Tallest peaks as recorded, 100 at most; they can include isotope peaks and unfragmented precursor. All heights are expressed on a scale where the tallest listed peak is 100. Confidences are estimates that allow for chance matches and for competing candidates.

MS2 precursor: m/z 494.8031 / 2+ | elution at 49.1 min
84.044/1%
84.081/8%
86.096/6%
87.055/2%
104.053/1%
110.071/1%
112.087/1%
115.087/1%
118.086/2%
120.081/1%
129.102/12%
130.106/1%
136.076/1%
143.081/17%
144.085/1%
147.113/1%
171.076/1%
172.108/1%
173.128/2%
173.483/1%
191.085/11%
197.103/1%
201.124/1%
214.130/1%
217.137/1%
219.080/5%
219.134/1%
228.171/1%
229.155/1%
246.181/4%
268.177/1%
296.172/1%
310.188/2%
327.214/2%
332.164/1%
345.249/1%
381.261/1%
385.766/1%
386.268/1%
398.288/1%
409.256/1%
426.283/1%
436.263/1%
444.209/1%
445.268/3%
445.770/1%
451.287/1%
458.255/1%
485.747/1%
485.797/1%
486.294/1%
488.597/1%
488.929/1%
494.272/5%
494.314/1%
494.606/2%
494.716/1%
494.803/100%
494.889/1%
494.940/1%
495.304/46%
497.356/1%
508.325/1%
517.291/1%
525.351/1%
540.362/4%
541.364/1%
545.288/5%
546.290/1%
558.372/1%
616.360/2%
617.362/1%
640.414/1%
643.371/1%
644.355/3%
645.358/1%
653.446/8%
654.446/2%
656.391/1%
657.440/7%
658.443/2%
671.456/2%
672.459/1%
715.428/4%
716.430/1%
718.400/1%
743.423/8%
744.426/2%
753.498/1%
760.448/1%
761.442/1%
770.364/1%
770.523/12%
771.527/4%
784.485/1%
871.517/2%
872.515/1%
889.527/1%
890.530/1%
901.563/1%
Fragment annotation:
m/z 118.09: y1
m/z 246.18: y2
m/z 345.25: y3
m/z 657.44: y6
m/z 770.52: y7
m/z 385.77: y7++
m/z 901.56: y8
m/z 451.29: y8++
m/z 219.08: b2
m/z 332.16: b3
m/z 545.29: b5
m/z 644.36: b6
m/z 743.42: b7
m/z 871.52: b8
m/z 436.26: b8++
m/z 228.17: y2-H2O
m/z 229.16: y2-NH3
m/z 640.41: y6-NH3
m/z 753.50: y7-NH3
m/z 191.09: a2
m/z 517.29: a5
m/z 616.36: a6
m/z 715.43: a7
m/z 485.80: precursor-H2O++
m/z 494.80: precursor++
m/z 214.13: internal-GR
m/z 327.21: internal-LGR
m/z 426.28: internal-LGRV
m/z 458.26: internal-MLGR
m/z 84.08: K-NH3 immonium
m/z 86.10: L/I immonium
m/z 104.05: M immonium
m/z 112.09: R-NH3 immonium
m/z 386.27: y7++ isotope
m/z 486.29: precursor-H2O++ isotope
m/z 495.30: precursor++ isotope
m/z 546.29: b5 isotope
m/z 617.36: a6 isotope
m/z 645.36: b6 isotope
m/z 658.44: y6 isotope
m/z 716.43: a7 isotope
m/z 744.43: b7 isotope
m/z 771.53: y7 isotope
m/z 872.52: b8 isotope
Best hit: SMLGRVVKV [99%]
Modifications: none
Bonds covered: 7 of 8
Source protein: Potassium voltage-gated channel subfamily KQT member 5 (KCNQ5, Q9NR82)
Residues: 601-609
Observed mass: 987.592 Da
Order not fixed by the main ion series: G4-R5

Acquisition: The biological material was derived from Homo sapiens. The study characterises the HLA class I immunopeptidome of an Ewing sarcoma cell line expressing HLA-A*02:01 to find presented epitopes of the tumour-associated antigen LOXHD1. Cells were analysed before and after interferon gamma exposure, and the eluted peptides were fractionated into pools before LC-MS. Recorded for this sample: run type: fraction series; strain: SK-N-MC expressing HLA-A*02:01; material: cells; health: Ewing sarcoma; treatment: interferon gamma; dose: 100 IU/mL; time: 24 h; extract: HLA class I peptides (bb7.2 immunoprecipitation); fraction: 10. The peptides were measured without protease digestion. Note that the data were acquired on Orbitrap Fusion with HCD fragmentation.